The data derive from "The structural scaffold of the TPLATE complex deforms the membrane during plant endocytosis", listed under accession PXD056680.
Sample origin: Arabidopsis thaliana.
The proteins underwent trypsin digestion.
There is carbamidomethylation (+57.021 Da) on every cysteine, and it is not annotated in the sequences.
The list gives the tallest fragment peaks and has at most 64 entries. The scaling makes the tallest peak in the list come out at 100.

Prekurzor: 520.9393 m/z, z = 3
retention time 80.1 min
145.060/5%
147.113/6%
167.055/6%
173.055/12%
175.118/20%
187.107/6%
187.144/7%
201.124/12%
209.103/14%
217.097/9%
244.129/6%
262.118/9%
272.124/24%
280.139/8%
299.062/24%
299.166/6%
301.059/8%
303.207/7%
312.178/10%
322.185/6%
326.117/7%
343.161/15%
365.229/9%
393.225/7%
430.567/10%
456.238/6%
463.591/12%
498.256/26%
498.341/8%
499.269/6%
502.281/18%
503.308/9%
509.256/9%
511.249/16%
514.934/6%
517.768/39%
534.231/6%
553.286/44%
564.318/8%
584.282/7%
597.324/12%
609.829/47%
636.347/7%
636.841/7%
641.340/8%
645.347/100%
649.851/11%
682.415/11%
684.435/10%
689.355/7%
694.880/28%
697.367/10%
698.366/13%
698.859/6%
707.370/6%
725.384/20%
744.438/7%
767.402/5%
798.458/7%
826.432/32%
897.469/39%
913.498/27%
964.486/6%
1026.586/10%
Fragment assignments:
y1	175.118
y2	312.178
y3	498.256
y4	597.324
y4^2	299.166
y6	725.384
y7	826.432
y8	897.469
y9^2	517.768
y10^2	553.286
y11^2	609.829
y12^2	645.347
y12^3	430.567
y13^2	694.880
y13^3	463.591
b2	173.055
b3	272.124
b4	343.161
b11	964.486
y9-NH3^2	509.256
y12-H2O^2	636.347
a2	145.060
a3	244.129
parent-H2O^3	514.934
AH internal	209.103
AHA internal	280.139
IAH internal	322.185
AIAH internal	393.225
Hits:
1. GDVAIAHATGAVWHR (prob. 99%)
PTMs: none
Molecular formula: C69H105N23O19
Precursor mass error: +0.2 ppm
Intensity explained: 63%
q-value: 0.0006
Peptide ends: one end was not made by the enzyme